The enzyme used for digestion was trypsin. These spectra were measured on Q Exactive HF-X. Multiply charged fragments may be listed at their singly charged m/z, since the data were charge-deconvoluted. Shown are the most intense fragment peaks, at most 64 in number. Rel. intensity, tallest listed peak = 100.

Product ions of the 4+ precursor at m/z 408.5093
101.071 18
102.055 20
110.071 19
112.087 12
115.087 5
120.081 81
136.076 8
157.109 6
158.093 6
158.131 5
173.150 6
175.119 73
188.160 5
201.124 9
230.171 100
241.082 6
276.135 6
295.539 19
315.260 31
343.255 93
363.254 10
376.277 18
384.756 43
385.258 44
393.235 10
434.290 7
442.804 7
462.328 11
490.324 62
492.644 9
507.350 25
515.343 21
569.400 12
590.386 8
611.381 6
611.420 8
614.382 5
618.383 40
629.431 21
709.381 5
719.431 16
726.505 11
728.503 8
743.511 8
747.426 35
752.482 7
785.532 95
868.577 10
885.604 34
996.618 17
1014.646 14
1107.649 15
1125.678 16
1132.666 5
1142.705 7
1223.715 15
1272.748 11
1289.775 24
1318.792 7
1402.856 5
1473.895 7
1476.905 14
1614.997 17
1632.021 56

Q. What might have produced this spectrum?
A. (tmt)-LFQEVPK(tmt)RR (0.99)

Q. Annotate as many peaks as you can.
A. [(175.119, "y1"), (785.532, "y4"), (442.804, "y5 2+"), (295.539, "y5 3+"), (343.255, "b1"), (490.324, "b2"), (618.383, "b3"), (747.426, "b4"), (157.109, "y1-H2O"), (158.093, "y1-NH3"), (384.756, "y4-NH3 2+"), (434.290, "y5-NH3 2+"), (996.618, "y6-NH3"), (315.260, "a1"), (462.328, "a2"), (590.386, "a3"), (719.431, "a4"), (276.135, "internal FQ"), (611.420, "internal PK(tmt)R"), (101.071, "immonium Q"), (102.055, "immonium E"), (112.087, "immonium R-NH3"), (120.081, "immonium F"), (230.171, "intact tag")]

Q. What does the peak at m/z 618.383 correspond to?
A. The ion b3 accounts for m/z 618.383: the first 3 residues (LFQ), charge 1+.